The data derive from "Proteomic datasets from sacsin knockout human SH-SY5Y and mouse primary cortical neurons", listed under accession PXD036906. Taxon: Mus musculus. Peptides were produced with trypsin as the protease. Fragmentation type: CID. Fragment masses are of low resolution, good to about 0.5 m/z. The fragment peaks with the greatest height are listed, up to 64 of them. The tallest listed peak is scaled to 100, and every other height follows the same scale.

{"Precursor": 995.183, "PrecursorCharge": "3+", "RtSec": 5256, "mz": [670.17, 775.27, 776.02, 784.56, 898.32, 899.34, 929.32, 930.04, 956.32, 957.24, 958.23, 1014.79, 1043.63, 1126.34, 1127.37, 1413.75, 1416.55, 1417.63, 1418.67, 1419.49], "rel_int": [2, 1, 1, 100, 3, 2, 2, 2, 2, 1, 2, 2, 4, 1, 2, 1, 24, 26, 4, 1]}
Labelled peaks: y(12) (1416.55); y(18)++ (1043.63); b(5) (898.32); b(11)++ (784.56); b(5) isotope (899.34); y(12) isotope (1417.63)
Likeliest peptide: (+229.16)-YYLNDLDRVADPSYLPTQQDVLR
Match probability: 60%
Other candidates: something else [40%]